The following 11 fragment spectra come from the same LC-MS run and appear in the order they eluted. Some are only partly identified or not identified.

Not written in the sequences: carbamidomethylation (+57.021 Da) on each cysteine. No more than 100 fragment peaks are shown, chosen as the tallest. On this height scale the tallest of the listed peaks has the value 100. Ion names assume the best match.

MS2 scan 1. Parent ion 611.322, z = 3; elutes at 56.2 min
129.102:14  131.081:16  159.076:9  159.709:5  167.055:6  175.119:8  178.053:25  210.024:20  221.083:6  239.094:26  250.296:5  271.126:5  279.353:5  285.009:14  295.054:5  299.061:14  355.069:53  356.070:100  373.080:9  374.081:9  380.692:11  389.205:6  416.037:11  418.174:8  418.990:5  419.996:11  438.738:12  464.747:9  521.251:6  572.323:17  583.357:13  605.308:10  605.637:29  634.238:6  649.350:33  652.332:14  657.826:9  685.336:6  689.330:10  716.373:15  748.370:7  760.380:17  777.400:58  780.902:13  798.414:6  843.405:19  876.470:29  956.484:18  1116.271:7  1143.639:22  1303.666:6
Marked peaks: {"y5+": 649.35, "y6+ +Q": 777.40, "y6++": 389.21, "y7+ +V": 876.47, "y7++": 438.74, "y10+ +PGL": 1143.64, "y10++": 572.32, "y11+ +C": 1303.67, "y11++": 652.33, "y12++ +K": 716.37, "y13++ +E": 780.90, "b2+ +SA": 159.08, "b6+": 689.33, "b8+ +PG": 843.41, "b9+ +L": 956.48, "y1-H2O+": 129.10, "y6-NH3+": 760.38, "y6-NH3++": 380.69, "a2+": 131.08, "parent-H2O+++": 605.31, "parent-NH3+++": 605.64, "int. EKC": 418.17}
Putative peptide: SAIEKCPGLVQTNMRK 99%

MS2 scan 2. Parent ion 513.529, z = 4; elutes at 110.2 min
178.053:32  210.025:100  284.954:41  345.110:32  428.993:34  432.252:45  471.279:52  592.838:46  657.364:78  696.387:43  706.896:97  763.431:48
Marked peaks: {"y8++": 471.28, "y10++ +KD": 592.84, "y11++ +E": 657.36, "y12++ +V": 706.90, "y13++ +I": 763.43}
Putative peptide: NYTFIVEKDVDLVSRPR 90%

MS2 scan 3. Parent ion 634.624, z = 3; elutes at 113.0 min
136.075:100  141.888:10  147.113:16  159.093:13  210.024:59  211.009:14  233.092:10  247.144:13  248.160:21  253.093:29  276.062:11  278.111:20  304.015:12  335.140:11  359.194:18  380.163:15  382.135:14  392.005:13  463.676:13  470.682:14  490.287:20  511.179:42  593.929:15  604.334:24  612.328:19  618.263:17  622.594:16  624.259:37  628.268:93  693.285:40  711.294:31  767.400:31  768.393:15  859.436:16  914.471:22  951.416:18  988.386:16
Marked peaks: {"y1+ +K": 147.11, "y2+ +T": 248.16, "y4+ +LE": 490.29, "y5+ +N": 604.33, "y6+ +Y": 767.40, "y7+ +F": 914.47, "b2+ +DH": 253.09, "b3+ +E": 382.14, "b4+ +E": 511.18, "b5+ +L": 624.26, "b6+ +S": 711.29, "y3-H2O+": 359.19, "b6-H2O+": 693.29, "int. YN": 278.11, "imm. Y": 136.08}
Putative peptide: DHEELSYNFYNLETK 99%

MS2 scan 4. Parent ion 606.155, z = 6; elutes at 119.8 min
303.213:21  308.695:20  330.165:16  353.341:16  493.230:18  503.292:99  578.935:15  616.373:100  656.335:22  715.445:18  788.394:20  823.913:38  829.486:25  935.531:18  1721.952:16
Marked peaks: {"y2+ +KR": 303.21, "y4+ +AE": 503.29, "y5+ +I": 616.37, "y5++": 308.70, "y6+ +V": 715.45, "y7+ +N": 829.49, "y17-NH3+": 1721.95}
Putative peptide: FPTAHAFLTRPYSTESSKGPIDGASLANVIAEKR 60%

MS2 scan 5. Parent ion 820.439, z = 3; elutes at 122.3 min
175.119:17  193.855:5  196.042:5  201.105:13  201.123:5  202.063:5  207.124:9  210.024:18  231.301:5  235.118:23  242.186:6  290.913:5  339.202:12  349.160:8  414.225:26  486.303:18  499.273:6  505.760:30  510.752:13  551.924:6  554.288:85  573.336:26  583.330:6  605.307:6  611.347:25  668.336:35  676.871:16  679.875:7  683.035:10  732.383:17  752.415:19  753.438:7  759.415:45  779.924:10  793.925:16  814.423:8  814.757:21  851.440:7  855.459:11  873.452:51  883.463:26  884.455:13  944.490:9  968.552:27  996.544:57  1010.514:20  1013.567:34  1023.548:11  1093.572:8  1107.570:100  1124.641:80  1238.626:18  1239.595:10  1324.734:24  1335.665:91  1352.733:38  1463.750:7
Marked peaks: {"y1+ +R": 175.12, "y4+ +PTL": 486.30, "y5+ +S": 573.34, "y6+ +W": 759.42, "y7+ +N": 873.45, "y8+ +H": 1010.51, "y8++": 505.76, "y9+ +P": 1107.57, "y9++": 554.29, "y11+ +PM": 1335.67, "y11++": 668.34, "y12+ +K": 1463.75, "y12++": 732.38, "y17++": 1023.55, "b3+ +AWR": 414.23, "b6+ +PLQ": 752.42, "b7+ +M": 883.46, "b8+ +L": 996.54, "b9+ +K": 1124.64, "b10++ +P": 611.35, "b11+ +M": 1352.73, "b11++": 676.87, "b13++ +PH": 793.93, "y13-H2O++": 779.92, "a8+": 968.55, "a11+": 1324.73, "parent-NH3+++": 814.76, "int. PH-CO": 207.12, "int. PH": 235.12, "int. LK": 242.19, "int. PLQ": 339.20, "int. PHN": 349.16, "int. PLQML": 583.33}
Putative peptide: AWRPLQMLKPMPHNWSPTLR 99%

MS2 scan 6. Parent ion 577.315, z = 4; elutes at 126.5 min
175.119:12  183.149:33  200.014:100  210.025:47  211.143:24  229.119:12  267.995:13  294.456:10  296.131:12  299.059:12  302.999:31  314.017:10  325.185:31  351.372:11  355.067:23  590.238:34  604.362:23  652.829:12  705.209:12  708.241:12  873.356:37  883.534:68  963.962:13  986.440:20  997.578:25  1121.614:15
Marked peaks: {"y1+ +R": 175.12, "y8+": 883.53, "y9+ +N": 997.58, "y11++ +PL": 604.36, "b5+": 590.24, "b8+ +PAD": 873.36, "b9+ +I": 986.44, "int. PLN": 325.19}
Putative peptide: TGHMYPADILPLNPEAVAKLR 90%

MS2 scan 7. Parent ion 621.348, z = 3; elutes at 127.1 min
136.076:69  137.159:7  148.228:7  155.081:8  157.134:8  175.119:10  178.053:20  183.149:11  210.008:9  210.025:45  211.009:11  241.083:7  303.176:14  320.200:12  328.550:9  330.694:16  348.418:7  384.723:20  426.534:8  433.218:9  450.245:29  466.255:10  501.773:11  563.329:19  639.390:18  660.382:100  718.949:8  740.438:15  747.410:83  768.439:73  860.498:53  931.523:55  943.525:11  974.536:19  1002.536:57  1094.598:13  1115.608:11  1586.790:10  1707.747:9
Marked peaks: {"y1+ +R": 175.12, "y3+ +GA": 303.18, "y4+ +F": 450.25, "y5+ +L": 563.33, "y6+ +P": 660.38, "y6++": 330.69, "y7+ +S": 747.41, "y8+ +L": 860.50, "y9+ +A": 931.52, "y10+ +Y": 1094.60, "b5+": 639.39, "b5++": 320.20, "b6+ +E": 768.44, "b6++": 384.72, "b7++ +Y": 466.26, "b8+ +A": 1002.54, "b8++": 501.77, "b9+ +L": 1115.61, "y4-NH3+": 433.22, "a6+": 740.44, "a8+": 974.54, "imm. Y": 136.08}
Putative peptide: QRILQEYALSPLFGAR 99%

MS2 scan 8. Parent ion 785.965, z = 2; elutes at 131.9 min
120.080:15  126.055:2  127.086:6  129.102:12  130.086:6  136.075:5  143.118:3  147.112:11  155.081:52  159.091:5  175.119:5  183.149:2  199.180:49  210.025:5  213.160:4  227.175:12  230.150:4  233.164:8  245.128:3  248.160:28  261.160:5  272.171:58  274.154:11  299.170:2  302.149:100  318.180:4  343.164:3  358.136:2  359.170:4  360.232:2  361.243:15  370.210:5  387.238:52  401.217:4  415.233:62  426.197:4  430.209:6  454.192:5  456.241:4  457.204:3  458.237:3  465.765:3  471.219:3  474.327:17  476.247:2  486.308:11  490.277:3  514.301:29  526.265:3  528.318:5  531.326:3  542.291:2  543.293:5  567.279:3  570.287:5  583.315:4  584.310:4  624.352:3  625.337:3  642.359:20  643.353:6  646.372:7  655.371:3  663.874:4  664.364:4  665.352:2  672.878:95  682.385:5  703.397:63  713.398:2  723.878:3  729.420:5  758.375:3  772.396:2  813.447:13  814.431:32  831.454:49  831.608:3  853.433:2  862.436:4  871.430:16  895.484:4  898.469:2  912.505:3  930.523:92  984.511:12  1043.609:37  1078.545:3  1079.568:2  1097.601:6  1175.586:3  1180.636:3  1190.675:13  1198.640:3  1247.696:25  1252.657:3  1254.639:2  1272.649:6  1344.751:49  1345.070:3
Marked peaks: {"y1+ +K": 147.11, "y2+ +T": 248.16, "y3+ +L": 361.24, "y4+ +I": 474.33, "y6+ +GD": 646.37, "y7+ +G": 703.40, "y8+ +Q": 831.45, "y9+ +V": 930.52, "y9++": 465.77, "y10+ +I": 1043.61, "y11+ +F": 1190.68, "y12+ +G": 1247.70, "y12++": 624.35, "y13+ +P": 1344.75, "y13++": 672.88, "y14++ +I": 729.42, "b2+ +II": 227.18, "b5+ +PGF": 528.32, "b11+": 1097.60, "y1-H2O+": 129.10, "y1-NH3+": 130.09, "y2-H2O+": 230.15, "y8-H2O+": 813.45, "y8-NH3+": 814.43, "y9-H2O+": 912.51, "y13-H2O++": 663.87, "y13-NH3++": 664.36, "a2+": 199.18, "int. PG-CO": 127.09, "int. PG": 155.08, "int. IV": 213.16, "int. FI-CO": 233.16, "int. FI": 261.16, "int. PGF": 302.15, "int. GFI": 318.18, "int. QGGD": 358.14, "int. PGFIV": 514.30, "int. PGFIVQ": 642.36, "imm. F": 120.08}
Putative peptide: IIPGFIVQGGDILTK 99%
Apparently also in the isolation window: AVPFNAIVPPPPSIGTDVPVDPR (3+, m/z 785.76): y1+ 175.12, y2+ 272.17, b4+ 415.23, y5+ 583.32, y6+ 682.39, b7+ 713.40, y12+ 1252.66

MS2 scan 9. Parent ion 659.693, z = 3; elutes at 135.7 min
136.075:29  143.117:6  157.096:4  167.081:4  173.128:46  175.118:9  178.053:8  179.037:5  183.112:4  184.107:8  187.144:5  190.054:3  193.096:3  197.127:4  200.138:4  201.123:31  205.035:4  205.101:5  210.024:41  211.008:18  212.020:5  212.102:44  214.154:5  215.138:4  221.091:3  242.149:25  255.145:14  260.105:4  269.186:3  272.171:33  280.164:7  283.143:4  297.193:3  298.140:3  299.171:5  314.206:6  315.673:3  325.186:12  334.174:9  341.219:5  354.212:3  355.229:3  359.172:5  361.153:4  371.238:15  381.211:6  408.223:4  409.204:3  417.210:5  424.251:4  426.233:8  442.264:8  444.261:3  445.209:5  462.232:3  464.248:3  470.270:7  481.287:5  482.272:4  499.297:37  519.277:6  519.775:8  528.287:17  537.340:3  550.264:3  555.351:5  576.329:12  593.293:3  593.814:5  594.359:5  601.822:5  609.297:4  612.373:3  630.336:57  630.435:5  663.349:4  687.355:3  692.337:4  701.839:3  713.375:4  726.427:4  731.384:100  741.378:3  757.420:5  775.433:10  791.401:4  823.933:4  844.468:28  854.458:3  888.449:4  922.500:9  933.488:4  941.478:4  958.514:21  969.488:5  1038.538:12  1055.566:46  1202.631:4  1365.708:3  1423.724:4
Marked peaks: {"y1+ +R": 175.12, "y2+ +P": 272.17, "y3+ +V": 371.24, "y4+ +Q": 499.30, "y5+ +M": 630.34, "y5++": 315.67, "y6+ +T": 731.38, "y7+ +I": 844.47, "y8+ +N": 958.51, "y9+ +P": 1055.57, "y9++": 528.29, "y10+ +F": 1202.63, "y10++": 601.82, "b2+ +TV": 201.12, "b3+ +I": 314.21, "b4+ +Q": 442.26, "b5+ +L": 555.35, "b6+ +G": 612.37, "b7+ +Y": 775.43, "b8+ +F": 922.50, "y2-NH3+": 255.15, "y3-NH3+": 354.21, "y4-H2O+": 481.29, "y4-NH3+": 482.27, "y6-H2O+": 713.38, "y8-NH3+": 941.48, "y9-NH3+": 1038.54, "y9-H2O++": 519.28, "y9-NH3++": 519.78, "b2-H2O+": 183.11, "b4-H2O+": 424.25, "b5-H2O+": 537.34, "b6-H2O+": 594.36, "b7-H2O+": 757.42, "a2+": 173.13, "int. PN-CO": 184.11, "int. IT-CO": 187.14, "int. GY-CO": 193.10, "int. VP": 197.13, "int. PN": 212.10, "int. IQ-CO": 214.15, "int. IT": 215.14, "int. GY": 221.09, "int. IQ": 242.15, "int. MQ": 260.11, "int. QLG": 299.17, "int. PNI": 325.19, "int. LGY": 334.17, "int. VIQ": 341.22, "int. FPN": 359.17, "int. TMQ": 361.15, "int. PNIT": 426.23, "int. QLGY": 462.23, "imm. Y": 136.08}
Putative peptide: TVIQLGYFPNITMQVPR 99%

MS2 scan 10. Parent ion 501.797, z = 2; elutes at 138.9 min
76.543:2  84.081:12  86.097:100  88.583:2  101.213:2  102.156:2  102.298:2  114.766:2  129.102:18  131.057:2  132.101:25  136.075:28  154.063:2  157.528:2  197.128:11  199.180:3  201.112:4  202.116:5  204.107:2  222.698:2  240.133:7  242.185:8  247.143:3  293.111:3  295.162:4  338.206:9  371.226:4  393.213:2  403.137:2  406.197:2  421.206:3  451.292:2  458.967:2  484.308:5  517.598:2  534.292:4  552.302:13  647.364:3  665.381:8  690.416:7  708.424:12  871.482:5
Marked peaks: {"y1+ +L": 132.10, "y2+ +Y": 295.16, "y4+ +KE": 552.30, "y5+ +L": 665.38, "b3+ +[Gln->pyro-Glu]-QLL": 338.21, "b4+ +L": 451.29, "b6+ +KE": 708.42, "b7+ +Y": 871.48, "y3-H2O+": 406.20, "y4-H2O+": 534.29, "y5-H2O+": 647.36, "b6-H2O+": 690.42, "a2+": 197.13, "int. LK": 242.19, "int. EY": 293.11, "int. LKE": 371.23, "int. KEY": 421.21, "int. LLKE": 484.31, "imm. K-NH3": 84.08, "imm. L/I": 86.10, "imm. Y": 136.08}
Putative peptide: [Gln->pyro-Glu]-QLLLKEYL 99%

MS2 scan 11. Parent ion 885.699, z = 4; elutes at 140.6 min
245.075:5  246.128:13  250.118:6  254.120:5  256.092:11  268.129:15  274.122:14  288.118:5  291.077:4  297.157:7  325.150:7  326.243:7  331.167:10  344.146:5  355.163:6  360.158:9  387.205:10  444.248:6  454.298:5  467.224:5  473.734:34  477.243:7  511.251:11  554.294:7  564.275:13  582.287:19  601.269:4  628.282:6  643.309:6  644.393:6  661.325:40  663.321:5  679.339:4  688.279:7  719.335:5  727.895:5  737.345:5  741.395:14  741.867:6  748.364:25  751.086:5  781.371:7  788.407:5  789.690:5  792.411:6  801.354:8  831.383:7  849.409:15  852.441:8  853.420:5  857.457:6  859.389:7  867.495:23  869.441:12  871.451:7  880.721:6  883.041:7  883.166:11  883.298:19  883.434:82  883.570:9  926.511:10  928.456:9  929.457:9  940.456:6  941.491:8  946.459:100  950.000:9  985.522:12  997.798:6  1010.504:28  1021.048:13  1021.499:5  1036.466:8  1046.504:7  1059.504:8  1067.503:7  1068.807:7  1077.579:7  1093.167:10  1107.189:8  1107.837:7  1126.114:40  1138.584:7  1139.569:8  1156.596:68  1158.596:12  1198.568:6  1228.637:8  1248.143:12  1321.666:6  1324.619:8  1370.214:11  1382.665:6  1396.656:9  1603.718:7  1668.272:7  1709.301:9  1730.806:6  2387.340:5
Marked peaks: {"y5+": 644.39, "y15++": 857.46, "y17++ +NA": 950.00, "y18++ +A": 985.52, "y19++ +A": 1021.05, "y20++ +L": 1077.58, "y21++ +P": 1126.11, "y21+++": 751.09, "y23++ +DE": 1248.14, "y24++ +F": 1321.67, "y25++ +P": 1370.21, "b8+": 688.28, "b9+ +I": 801.35, "y6-H2O+": 741.40, "y17-NH3++": 941.49}
Putative peptide: ACGGAEAAIPFDEPLAANAAILEQLGVMDLAERR 45%; or ACGGAEAAIPFDEPLAANAALLEQLGVMDLAERR 45%

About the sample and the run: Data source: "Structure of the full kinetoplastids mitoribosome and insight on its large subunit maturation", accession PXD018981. Species in the dataset: Leishmania tarentolae and Trypanosoma cruzi cruzi. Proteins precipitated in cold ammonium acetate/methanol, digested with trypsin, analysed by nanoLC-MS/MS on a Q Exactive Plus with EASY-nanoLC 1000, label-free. The proteins underwent trypsin digestion.